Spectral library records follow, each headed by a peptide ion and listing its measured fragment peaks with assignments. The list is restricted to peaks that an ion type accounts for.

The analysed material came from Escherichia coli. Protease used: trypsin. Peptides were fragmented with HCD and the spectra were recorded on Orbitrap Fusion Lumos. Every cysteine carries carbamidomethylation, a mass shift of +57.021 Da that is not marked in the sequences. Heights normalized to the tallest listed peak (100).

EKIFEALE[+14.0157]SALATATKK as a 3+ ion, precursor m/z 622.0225
230.151=2 a2
240.135=19 b2-H2O
258.146=4 b2
261.160=2 internal IF
277.119=2 internal FE
310.193=3 y6^2
348.156=4 internal FEA
353.219=3 b3-H2O
366.735=4 y7^2
371.230=8 b3
376.257=3 y3
402.254=2 y8^2
445.771=5 y9^2
447.294=4 y4
461.241=3 internal IFEA
500.288=3 b4-H2O
508.294=3 y10-H2O^2
518.299=2 b4
522.275=3 b9-H2O^2
548.342=15 y5
557.795=3 b10-H2O^2
579.007=4 y16^3
579.342=5 y16^3+i
601.369=4 y6-H2O
609.361=4 y12^2
609.863=4 y12^2+i
616.018=100 precursor-H2O^3
619.380=26 y6
647.343=2 b5
673.883=7 y13^2
700.369=4 b6-H2O
718.380=7 b6
732.464=17 y7
747.418=22 y14^2
803.502=9 y8
803.959=31 y15^2
813.454=9 b7-H2O
831.464=8 b7
890.534=27 y9
974.521=4 b8
1033.591=13 y10
1043.544=3 b9-H2O
1114.580=6 b10-H2O
1132.593=5 b10
1146.676=3 y11
1217.714=3 y12
How sure: high

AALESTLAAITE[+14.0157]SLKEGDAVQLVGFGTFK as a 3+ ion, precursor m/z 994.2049
243.135=13 internal LE
256.166=23 b3
294.182=7 y2
357.215=9 a4
385.210=18 b4
395.230=16 y3
452.252=17 y4
555.279=13 b6-H2O
573.290=9 b6
599.321=12 y5
656.343=55 y6
668.364=13 b7-H2O
686.374=15 b7
739.402=7 b8-H2O
755.411=31 y7
757.413=14 b8
798.428=9 y15^2
828.449=13 b9
868.495=21 y8
898.485=12 y17^2
907.976=9 b18^2
941.531=10 b10
943.494=14 b19^2
970.015=9 y18^2
988.201=9 precursor-H2O^3
988.534=18 precursor-NH3^3
996.554=39 y9
1020.539=30 y19^2
1057.059=9 b21^2
1057.560=14 b21^2+i
1077.081=25 y20^2
1095.623=13 y10
1112.599=45 y21^2
1148.119=64 y22^2
1148.620=100 y22^2+i
1163.135=14 b23^2
1163.636=24 b23^2+i
1166.660=10 y11
1191.645=7 b24^2
1204.661=24 y23^2
1205.162=42 y23^2+i
1255.185=19 y24^2
1255.686=35 y24^2+i
1298.701=38 y25^2
1299.202=77 y25^2+i
1338.709=15 y13
1354.717=8 y26-NH3^2
1363.223=25 y26^2
1363.724=52 y26^2+i
1467.753=14 y14
1595.847=6 y15
How sure: high